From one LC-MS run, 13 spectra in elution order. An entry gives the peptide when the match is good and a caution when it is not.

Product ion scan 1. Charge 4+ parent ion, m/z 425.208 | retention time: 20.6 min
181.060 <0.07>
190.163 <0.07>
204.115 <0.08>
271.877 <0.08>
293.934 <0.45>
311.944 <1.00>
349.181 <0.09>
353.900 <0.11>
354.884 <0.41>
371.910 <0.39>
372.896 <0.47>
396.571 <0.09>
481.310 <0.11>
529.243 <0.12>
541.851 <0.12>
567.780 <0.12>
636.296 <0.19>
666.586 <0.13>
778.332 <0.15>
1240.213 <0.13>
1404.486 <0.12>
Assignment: LPSEHLDKGNEESSR (90%)
Marked peaks:
- y3, 349.18
- y7, 778.33
- y10++, 567.78
- y11++, 636.30

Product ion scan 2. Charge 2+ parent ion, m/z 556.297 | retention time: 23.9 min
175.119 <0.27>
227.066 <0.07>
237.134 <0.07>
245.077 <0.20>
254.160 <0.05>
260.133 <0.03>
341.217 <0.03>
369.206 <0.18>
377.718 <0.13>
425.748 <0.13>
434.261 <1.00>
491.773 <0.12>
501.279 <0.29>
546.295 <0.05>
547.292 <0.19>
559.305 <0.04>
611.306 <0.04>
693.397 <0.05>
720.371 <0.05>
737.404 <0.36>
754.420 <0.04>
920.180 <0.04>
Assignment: EDLPRPTQR (90%)
Marked peaks:
- y1, 175.12
- y4, 501.28
- y6, 754.42
- y6++, 377.72
- y7++, 434.26
- y8++, 491.77
- b2, 245.08
- b5, 611.31
- y6-NH3, 737.40
- y6-NH3++, 369.21
- y7-NH3++, 425.75
- b2-H2O, 227.07
- p-H2O++, 547.29
- internal-PR, 254.16

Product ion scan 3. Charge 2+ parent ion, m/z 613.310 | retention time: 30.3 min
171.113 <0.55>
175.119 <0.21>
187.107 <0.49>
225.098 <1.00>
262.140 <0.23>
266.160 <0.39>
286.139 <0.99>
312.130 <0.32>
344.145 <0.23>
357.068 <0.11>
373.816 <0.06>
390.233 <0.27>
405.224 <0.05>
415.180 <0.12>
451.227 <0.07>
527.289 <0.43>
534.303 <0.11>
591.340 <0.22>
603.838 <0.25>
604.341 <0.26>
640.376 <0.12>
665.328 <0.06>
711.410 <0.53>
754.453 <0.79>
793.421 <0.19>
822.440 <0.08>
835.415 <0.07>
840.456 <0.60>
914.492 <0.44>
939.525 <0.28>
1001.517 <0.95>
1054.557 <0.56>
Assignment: SHSC(+57.02)PAALNIR (80%); alternatively other (20%)
Marked peaks:
- y1, 175.12
- y7, 754.45
- y8, 914.49
- y9, 1001.52
- b2, 225.10
- b3, 312.13
- y6-NH3, 640.38
Likely interfering peptide: GIDVEALHKDK [z=2] - b2 171.11, y2 262.14, b3 286.14, y3 390.23, y4 527.29, y6 711.41, y7 840.46, y8 939.53, y9 1054.56

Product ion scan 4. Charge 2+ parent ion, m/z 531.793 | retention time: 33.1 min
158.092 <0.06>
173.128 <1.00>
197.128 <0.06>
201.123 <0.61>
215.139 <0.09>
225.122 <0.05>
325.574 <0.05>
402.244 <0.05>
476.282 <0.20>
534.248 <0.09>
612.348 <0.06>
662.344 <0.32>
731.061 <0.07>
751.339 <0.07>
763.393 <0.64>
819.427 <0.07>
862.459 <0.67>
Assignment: TVVTADTVTR (90%)
Marked peaks:
- y4, 476.28
- y6, 662.34
- y7, 763.39
- y8, 862.46
- b2, 201.12
- y1-NH3, 158.09
- a2, 173.13

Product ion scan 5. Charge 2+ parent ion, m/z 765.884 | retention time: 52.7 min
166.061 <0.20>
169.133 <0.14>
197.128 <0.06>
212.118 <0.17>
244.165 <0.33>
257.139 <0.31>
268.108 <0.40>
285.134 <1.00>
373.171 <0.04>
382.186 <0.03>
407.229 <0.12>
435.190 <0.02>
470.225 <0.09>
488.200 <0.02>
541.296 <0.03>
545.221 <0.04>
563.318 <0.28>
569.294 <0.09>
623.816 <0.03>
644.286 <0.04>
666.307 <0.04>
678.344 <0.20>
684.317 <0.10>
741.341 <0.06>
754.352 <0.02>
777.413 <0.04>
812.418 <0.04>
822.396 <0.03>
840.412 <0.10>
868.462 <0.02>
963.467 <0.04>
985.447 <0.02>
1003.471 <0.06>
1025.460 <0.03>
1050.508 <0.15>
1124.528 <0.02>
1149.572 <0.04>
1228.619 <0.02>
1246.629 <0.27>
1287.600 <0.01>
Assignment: unknown

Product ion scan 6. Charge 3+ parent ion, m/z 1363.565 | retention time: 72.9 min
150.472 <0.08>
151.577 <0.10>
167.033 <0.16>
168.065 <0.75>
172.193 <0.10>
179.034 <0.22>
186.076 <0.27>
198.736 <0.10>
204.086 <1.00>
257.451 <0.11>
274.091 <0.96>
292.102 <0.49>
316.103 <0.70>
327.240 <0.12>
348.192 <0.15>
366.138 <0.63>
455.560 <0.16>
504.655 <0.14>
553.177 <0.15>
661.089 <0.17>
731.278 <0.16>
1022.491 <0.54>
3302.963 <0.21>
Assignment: not identified

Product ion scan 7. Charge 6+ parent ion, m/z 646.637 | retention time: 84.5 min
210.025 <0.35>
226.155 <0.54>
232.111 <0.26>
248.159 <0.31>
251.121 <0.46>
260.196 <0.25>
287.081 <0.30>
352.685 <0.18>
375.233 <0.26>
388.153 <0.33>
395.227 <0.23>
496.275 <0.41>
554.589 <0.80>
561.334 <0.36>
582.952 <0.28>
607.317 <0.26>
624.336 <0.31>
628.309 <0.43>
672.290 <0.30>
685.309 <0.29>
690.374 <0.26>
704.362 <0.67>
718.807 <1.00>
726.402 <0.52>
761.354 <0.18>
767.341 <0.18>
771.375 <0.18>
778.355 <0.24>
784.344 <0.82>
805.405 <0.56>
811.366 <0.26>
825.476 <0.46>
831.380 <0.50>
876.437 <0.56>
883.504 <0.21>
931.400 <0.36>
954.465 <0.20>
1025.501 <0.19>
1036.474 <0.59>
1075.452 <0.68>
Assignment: no confident match

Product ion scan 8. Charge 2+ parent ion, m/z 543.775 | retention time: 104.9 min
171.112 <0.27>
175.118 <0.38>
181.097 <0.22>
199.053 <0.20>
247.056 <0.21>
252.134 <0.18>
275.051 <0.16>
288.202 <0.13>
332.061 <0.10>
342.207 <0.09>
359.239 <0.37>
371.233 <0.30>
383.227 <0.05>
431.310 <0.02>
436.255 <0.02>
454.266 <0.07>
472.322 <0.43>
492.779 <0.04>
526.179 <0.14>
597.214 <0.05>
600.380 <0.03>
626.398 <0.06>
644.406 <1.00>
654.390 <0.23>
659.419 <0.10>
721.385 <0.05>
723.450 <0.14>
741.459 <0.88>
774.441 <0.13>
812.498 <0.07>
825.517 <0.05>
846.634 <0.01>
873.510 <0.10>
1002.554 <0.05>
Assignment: no reliable match

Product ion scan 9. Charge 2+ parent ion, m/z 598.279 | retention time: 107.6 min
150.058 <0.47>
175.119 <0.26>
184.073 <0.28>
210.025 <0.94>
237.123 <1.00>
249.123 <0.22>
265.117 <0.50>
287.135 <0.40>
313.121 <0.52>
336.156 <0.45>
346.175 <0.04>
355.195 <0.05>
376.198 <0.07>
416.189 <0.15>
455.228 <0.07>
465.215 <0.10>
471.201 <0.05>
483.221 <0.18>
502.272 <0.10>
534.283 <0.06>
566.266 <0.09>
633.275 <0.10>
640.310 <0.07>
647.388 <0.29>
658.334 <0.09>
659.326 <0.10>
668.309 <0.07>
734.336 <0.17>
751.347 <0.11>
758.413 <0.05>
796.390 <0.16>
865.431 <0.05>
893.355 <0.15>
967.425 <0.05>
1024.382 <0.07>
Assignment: no confident match

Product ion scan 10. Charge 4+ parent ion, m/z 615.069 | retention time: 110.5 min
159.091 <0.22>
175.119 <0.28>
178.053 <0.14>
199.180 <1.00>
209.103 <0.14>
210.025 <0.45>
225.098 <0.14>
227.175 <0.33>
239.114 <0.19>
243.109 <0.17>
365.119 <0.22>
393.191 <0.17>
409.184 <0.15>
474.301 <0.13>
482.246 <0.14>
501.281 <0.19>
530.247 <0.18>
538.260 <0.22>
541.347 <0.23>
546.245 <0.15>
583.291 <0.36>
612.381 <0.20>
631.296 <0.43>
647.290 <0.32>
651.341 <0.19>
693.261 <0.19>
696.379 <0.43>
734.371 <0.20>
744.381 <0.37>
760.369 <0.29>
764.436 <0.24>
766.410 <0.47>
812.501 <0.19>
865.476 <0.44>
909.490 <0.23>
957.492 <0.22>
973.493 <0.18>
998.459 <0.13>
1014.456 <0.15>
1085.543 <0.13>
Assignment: unknown
Several fragments fit a peptide of similar m/z: IILTHADLTM(+15.99)DIQNVITHSM(+15.99)R [z=4] - y1 175.12, b2 227.18, y3 409.18, y4 546.25, y5 647.29, b7 764.44, y8 973.49

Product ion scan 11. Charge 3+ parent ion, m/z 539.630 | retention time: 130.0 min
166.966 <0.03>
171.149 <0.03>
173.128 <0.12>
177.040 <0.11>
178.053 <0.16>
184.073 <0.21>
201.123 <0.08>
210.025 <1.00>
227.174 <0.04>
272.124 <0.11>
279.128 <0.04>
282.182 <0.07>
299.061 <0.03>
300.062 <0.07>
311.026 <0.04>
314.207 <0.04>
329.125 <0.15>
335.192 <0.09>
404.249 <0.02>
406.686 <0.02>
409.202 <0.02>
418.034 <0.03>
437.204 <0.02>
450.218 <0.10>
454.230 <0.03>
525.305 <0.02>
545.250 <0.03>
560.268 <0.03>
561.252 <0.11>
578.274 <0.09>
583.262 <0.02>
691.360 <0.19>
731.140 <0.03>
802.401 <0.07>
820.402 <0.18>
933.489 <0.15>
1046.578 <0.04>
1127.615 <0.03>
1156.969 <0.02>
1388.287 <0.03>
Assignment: none found

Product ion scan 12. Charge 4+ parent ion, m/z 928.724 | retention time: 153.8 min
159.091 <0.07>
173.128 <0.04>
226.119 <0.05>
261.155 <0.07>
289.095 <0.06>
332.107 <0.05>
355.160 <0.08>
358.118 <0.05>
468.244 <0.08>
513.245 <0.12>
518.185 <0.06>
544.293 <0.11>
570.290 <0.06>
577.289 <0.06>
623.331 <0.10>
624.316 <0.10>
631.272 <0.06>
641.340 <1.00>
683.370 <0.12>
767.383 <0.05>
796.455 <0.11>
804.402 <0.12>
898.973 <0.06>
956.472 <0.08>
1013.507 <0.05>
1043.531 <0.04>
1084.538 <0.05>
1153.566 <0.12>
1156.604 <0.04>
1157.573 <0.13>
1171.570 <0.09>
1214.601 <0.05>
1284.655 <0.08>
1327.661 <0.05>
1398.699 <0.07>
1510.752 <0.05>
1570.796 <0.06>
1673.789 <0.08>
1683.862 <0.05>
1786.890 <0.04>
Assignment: no confident match

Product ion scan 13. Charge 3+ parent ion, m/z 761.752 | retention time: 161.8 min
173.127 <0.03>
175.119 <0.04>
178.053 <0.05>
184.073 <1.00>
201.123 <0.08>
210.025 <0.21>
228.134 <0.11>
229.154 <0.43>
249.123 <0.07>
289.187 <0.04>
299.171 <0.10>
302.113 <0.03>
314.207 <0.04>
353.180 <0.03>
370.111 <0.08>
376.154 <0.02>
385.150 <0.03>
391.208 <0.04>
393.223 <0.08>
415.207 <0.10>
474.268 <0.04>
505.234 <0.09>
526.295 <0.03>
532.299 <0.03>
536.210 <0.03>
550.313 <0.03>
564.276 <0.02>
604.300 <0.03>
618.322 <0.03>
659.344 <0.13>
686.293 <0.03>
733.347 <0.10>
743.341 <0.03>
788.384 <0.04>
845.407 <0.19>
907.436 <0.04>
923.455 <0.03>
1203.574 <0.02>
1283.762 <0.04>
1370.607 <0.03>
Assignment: none found

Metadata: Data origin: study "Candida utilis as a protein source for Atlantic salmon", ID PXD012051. The sample material stems from Salmo salar. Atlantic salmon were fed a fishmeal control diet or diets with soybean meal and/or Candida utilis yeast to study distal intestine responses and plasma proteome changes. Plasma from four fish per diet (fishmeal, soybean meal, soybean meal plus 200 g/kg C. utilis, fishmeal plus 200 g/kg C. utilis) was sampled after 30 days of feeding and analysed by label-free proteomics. Sample conditions: material: blood plasma. The proteins were cleaved with trypsin. The peptides were measured on Q Exactive.